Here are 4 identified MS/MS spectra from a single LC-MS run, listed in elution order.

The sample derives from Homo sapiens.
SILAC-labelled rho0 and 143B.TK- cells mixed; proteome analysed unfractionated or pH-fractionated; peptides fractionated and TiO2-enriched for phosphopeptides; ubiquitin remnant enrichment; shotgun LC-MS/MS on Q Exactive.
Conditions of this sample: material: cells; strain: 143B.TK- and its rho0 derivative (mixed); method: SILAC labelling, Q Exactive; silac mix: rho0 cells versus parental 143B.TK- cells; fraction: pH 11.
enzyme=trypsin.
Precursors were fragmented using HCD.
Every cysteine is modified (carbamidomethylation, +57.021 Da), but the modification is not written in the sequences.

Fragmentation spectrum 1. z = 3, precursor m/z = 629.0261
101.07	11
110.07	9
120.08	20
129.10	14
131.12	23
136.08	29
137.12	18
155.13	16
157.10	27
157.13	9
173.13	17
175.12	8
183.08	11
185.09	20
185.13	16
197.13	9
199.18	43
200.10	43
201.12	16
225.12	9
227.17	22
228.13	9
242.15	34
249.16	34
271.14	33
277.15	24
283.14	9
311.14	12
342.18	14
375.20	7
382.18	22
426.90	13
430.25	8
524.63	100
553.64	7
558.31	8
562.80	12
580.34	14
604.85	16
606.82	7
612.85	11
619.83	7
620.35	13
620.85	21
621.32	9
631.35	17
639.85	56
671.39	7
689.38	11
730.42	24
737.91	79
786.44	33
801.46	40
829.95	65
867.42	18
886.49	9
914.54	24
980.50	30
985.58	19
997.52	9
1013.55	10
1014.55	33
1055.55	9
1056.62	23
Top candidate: LISPPVPPRPTQTASPAR
Reliability: very likely, 90%
Mass error: -0.9 ppm; Protein match: Dedicator of cytokinesis protein 4 (DOCK4, Q8N1I0); Precursor neutral mass: 1884.056 Da; Order not fixed by the main ion series: P7-A17
Annotation: 101.07 is Q immonium | 175.12 is y1 | 199.18 is a2 | 227.17 is b2 | 524.63 is y15^3 | 553.64 is y16^3 | 639.85 is y12^2 | 689.38 is y13^2 | 737.91 is y14^2 | 786.44 is y15^2 | 829.95 is y16^2 | 886.49 is y17^2

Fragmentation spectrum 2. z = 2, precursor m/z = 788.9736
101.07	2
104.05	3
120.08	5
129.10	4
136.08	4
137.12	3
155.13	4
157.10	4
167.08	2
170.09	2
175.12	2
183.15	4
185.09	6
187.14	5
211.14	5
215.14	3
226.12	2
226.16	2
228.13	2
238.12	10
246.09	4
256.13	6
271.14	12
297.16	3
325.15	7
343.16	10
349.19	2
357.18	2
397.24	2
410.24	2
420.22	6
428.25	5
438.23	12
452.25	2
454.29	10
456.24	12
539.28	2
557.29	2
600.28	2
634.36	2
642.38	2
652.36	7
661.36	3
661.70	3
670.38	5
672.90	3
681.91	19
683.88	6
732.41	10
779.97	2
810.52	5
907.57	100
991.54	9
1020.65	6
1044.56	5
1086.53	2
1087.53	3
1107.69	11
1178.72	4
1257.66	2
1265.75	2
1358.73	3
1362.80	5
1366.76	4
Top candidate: LTPSASLPPAQLLLR
Reliability: near certain, 99%
Mass error: -1.4 ppm; Protein match: ATP synthase F(1) complex subunit beta, mitochondrial (ATP5F1B, P06576); Precursor neutral mass: 1575.933 Da; Order not fixed by the main ion series: L1-T2, P9-L14
Annotation: 101.07 is Q immonium | 157.10 is internal-PS-CO | 167.08 is internal-PS-H2O | 175.12 is y1 | 183.15 is internal-LP-CO | 185.09 is internal-PS | 187.14 is a2 | 211.14 is internal-LP | 215.14 is b2 | 238.12 is internal-PSA-H2O | 256.13 is internal-PSA | 297.16 is internal-PAQ | 343.16 is internal-PSAS | 357.18 is internal-TPSA | 397.24 is y7-NH3^2 | 410.24 is internal-PAQL | 452.25 is b5-H2O | 454.29 is y8^2 | 456.24 is internal-PSASL | 539.28 is b6-H2O | 557.29 is b6 | 642.38 is a7 | 652.36 is b7-H2O | 670.38 is b7 | 672.90 is y13-H2O^2 | 681.91 is y13^2 | 779.97 is p-H2O^2 | 810.52 is y7 | 907.57 is y8 | 1020.65 is y9 | 1107.69 is y10 | 1178.72 is y11 | 1265.75 is y12 | 1362.80 is y13

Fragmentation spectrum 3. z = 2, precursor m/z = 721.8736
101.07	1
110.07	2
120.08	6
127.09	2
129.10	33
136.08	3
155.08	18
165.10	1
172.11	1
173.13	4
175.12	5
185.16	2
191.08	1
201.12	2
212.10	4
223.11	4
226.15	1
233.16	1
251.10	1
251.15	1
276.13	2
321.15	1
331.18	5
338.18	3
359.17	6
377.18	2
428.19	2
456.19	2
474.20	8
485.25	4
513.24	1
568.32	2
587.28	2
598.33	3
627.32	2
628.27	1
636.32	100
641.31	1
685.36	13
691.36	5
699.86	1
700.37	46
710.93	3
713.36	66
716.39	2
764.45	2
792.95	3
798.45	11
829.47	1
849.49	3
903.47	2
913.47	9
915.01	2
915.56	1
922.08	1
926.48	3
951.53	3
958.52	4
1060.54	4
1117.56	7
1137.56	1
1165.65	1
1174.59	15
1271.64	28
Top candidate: (+43.01)-KPGGFDISLFYR
Reliability: near certain, 99%
Mass error: -1.9 ppm; Protein match: X-ray repair cross-complementing protein 6 (XRCC6, P12956); Precursor neutral mass: 1441.733 Da; Order not fixed by the main ion series: none
Annotation: 120.08 is F immonium | 127.09 is internal-PG-CO | 136.08 is Y immonium | 155.08 is internal-PG | 172.11 is b1 | 173.13 is internal-IS-CO | 175.12 is y1 | 201.12 is internal-IS | 212.10 is internal-PGG | 251.15 is b2-H2O | 321.15 is y2-NH3 | 338.18 is y2 | 359.17 is internal-PGGF | 474.20 is internal-PGGFD | 485.25 is y3 | 513.24 is b5-NH3 | 587.28 is internal-PGGFDI | 598.33 is y4 | 627.32 is y11-H2O^2 | 628.27 is b6-NH3 | 636.32 is y11^2 | 685.36 is y5 | 713.36 is p-NH3^2 | 798.45 is y6 | 913.47 is y7 | 1060.54 is y8 | 1117.56 is y9 | 1174.59 is y10 | 1271.64 is y11

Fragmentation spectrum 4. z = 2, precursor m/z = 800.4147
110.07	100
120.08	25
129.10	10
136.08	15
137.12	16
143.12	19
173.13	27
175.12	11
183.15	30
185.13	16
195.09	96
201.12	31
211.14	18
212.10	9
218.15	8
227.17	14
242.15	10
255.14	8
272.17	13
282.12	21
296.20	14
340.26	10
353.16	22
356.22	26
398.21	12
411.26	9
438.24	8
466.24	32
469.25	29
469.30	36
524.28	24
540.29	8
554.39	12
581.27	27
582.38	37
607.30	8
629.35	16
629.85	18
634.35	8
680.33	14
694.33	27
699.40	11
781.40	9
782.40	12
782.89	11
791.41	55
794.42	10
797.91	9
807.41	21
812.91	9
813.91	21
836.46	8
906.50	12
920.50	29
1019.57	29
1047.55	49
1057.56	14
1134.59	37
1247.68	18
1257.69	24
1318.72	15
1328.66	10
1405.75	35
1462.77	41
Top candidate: HGSALDVLLSMGFPR
Reliability: near certain, 99%
Mass error: -5.7 ppm; Protein match: Ubiquitin-associated and SH3 domain-containing protein B (UBASH3B, Q8TF42); Precursor neutral mass: 1598.815 Da; Order not fixed by the main ion series: M11-F13
Annotation: 110.07 is H immonium | 120.08 is F immonium | 173.13 is internal-LS-CO | 175.12 is y1 | 185.13 is internal-AL | 195.09 is b2 | 201.12 is internal-LS | 227.17 is internal-LL | 255.14 is y2-NH3 | 272.17 is y2 | 282.12 is b3 | 353.16 is b4 | 438.24 is a5 | 466.24 is b5 | 581.27 is b6 | 607.30 is y5 | 680.33 is b7 | 694.33 is y6 | 791.41 is p-H2O^2 | 807.41 is y7 | 906.50 is b9 | 920.50 is y8 | 1019.57 is y9 | 1134.59 is y10 | 1247.68 is y11 | 1318.72 is y12 | 1328.66 is b13 | 1405.75 is y13 | 1462.77 is y14